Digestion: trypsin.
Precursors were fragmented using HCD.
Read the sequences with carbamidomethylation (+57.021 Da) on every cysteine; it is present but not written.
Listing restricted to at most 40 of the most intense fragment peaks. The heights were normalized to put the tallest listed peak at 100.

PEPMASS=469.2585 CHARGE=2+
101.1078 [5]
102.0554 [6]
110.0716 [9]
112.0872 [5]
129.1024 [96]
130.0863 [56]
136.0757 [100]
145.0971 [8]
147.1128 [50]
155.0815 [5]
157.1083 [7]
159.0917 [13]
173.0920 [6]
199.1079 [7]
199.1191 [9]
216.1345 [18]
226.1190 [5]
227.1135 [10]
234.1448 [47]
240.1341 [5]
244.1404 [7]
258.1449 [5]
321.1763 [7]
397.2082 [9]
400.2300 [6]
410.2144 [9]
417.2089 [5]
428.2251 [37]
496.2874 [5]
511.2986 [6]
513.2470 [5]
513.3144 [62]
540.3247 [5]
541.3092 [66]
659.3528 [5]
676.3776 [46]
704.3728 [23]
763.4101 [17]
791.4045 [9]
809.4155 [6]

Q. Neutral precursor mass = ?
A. 936.502 Da [(m/z − 1.00728) × 2].

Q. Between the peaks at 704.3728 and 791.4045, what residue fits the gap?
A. gap=87.0317; residue=serine (S); residue mass=87.0320

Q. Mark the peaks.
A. y1 +K 147.1128; y2 +S 234.1448; y3 +Y 397.2082; b2 +RS 244.1404; b4 +PS 428.2251; b5 +I 541.3092; b6 +Y 704.3728; b7 +S 791.4045; y1-H2O 129.1024; y1-NH3 130.0863; y2-H2O 216.1345; b2-NH3 227.1135; b4-H2O 410.2144; a4 400.2300; a5 513.3144; a6 676.3776; a7 763.4101; immonium K 101.1078; immonium R-NH3 112.0872; immonium Y 136.0757

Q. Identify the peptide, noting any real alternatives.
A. RSPSIYSK
Certainty: 99%

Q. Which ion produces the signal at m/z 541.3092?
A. m/z 541.3092 is assigned as b5, that is, the first 5 residues (RSPSI), charge 1+.

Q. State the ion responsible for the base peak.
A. m/z 136.0757 is due to immonium Y, that is, the immonium ion of tyrosine.

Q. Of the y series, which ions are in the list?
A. y1, y2 and y3.

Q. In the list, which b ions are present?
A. b2, b4, b5, b6 and b7.